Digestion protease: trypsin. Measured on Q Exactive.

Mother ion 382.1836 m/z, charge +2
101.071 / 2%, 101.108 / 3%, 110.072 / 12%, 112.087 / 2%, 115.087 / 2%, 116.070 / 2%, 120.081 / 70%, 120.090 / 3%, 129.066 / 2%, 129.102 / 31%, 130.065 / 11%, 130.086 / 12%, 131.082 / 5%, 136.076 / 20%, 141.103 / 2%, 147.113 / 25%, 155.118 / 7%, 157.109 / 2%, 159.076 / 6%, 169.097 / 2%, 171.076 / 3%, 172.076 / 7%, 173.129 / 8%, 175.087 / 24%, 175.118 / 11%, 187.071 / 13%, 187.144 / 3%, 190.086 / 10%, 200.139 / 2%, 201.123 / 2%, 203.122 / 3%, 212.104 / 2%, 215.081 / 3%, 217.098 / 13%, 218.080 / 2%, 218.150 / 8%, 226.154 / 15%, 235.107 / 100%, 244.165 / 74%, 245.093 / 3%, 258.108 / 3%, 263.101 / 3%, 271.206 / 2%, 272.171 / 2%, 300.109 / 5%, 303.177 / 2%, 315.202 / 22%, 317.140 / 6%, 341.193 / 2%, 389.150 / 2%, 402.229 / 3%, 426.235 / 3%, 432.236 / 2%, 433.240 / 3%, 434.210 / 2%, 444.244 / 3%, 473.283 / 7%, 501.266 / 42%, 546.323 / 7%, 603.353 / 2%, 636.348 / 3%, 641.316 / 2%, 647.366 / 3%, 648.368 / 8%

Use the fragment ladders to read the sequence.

Precursor m/z = 382.1836, charge = 2+, neutral mass = 762.353 Da.

From the C-terminus, the y series, with water plus one proton (19.018) as its origin:
y1 147.113: +128.095 = K
y2 244.165: +97.052 = P
y3 315.202: +71.037 = A
y4 444.244: +129.042 = E
y5 501.266: +57.022 = G
The whole peptide (MH+) lies 262.09 above the last y ion, matching a gap, perhaps D + F, or M + M

The steps fix [262.09 Da]GEAPK, where a mass stands for residues that they leave open.

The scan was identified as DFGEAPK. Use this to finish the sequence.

Gap 262.09 -> DF (262.095)
Peptide mass: 762.355 Da (calculated).

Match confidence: 99%
Fragment assignments: 147.113 (y1), 244.165 (y2), 315.202 (y3), 444.244 (y4), 501.266 (y5), 263.101 (b2), 129.102 (y1-H2O), 130.086 (y1-NH3), 226.154 (y2-H2O), 426.235 (y4-H2O), 245.093 (b2-H2O), 235.107 (a2), 141.103 (internal AP-CO), 159.076 (internal GE-CO), 169.097 (internal AP), 187.071 (internal GE), 258.108 (internal GEA), 101.108 (imm. K), 120.081 (imm. F)